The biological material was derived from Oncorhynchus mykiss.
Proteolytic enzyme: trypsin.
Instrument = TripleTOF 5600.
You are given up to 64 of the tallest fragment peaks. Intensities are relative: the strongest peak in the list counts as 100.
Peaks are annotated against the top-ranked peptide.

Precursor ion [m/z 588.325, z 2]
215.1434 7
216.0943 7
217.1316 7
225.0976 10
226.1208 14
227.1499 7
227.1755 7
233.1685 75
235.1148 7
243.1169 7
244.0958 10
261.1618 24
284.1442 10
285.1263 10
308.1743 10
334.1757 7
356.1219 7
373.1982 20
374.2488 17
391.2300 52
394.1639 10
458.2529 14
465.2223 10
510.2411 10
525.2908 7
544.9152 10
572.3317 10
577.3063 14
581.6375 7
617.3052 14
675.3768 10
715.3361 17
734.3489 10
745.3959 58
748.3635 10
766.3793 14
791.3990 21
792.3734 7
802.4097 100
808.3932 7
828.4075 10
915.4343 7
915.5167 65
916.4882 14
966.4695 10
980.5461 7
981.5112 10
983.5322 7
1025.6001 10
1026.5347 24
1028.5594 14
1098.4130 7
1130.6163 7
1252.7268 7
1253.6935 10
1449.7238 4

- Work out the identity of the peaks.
  391.2300 is y3 | 577.3063 is y5 | 745.3959 is y7 | 373.1982 is y7++ | 802.4097 is y8 | 915.5167 is y9 | 458.2529 is y9++ | 1028.5594 is y10 | 261.1618 is b2 | 374.2488 is b3 | 233.1685 is a2 | 226.1208 is int GPA | 227.1755 is int LI

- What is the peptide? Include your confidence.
  FLIGPAGEPFK
How sure: 0.99

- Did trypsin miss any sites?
  Zero.

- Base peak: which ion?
  Peak at m/z 802.4097, assigned y8: the last 8 residues (GPAGEPFK), charge 1+.